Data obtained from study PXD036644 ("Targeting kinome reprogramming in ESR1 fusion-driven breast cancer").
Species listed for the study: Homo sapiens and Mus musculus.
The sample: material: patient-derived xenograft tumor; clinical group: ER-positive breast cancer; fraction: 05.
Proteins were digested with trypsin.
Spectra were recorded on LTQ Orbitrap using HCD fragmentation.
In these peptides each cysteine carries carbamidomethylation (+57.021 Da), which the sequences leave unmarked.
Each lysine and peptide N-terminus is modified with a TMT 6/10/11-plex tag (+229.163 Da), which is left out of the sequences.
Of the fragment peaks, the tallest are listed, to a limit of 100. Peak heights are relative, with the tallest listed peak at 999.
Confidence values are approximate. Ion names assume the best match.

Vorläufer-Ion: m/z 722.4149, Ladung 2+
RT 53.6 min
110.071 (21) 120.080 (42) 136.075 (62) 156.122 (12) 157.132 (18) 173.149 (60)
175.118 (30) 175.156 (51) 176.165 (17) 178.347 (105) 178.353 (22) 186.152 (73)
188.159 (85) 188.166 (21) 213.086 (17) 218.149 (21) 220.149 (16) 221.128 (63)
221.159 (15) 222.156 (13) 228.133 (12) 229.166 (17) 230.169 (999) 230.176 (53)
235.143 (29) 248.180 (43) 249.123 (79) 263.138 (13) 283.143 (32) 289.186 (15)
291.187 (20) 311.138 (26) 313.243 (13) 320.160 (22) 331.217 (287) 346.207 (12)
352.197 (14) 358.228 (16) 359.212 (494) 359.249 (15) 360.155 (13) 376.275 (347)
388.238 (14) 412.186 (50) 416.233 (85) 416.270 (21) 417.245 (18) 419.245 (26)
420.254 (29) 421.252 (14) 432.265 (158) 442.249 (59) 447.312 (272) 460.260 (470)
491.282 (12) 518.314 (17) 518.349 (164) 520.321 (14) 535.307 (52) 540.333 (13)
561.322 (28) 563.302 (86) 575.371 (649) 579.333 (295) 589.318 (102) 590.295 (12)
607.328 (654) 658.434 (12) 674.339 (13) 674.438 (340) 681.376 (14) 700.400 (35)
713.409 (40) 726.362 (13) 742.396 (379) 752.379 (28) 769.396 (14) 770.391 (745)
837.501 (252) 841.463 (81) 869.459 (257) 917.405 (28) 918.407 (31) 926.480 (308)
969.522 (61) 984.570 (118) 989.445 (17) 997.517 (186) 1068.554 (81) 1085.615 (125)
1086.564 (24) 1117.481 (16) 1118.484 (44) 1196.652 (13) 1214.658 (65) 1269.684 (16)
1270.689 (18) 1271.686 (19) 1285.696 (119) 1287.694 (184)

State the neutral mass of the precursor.
That works out to 1442.815 Da: (m/z − 1.00728) × 2.

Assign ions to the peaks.
  376.275 y1
  447.312 y2
  518.349 y3
  575.371 y4
  674.438 y5
  837.501 y6
  984.570 y7
  1085.615 y8
  359.212 b1
  460.260 b2
  607.328 b3
  770.391 b4
  869.459 b5
  926.480 b6
  997.517 b7
  1068.554 b8
  359.249 y1-NH3
  442.249 b2-H2O
  589.318 b3-H2O
  752.379 b4-H2O
  331.217 a1
  432.265 a2
  579.333 a3
  742.396 a4
  841.463 a5
  969.522 a7
  713.409 parent-H2O++
  221.128 int TF-CO
  228.133 int VGA
  235.143 int YV-CO
  249.123 int TF
  263.138 int YV
  283.143 int FY-CO
  311.138 int FY
  320.160 int YVG
  412.186 int TFY
  120.080 immonium F
  136.075 immonium Y
  230.169 intact tag

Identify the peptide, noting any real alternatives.
ETFYVGAAK - very high

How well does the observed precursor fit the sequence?
Theoretical m/z 722.4160; mass error -1.6 ppm.

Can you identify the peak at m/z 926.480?
m/z 926.480 is b6: the first 6 residues (ETFYVG), charge 1+.

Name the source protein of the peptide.
Fas apoptotic inhibitory molecule 1 (FAIM, Q9NVQ4, Homo sapiens), residues 52 to 60.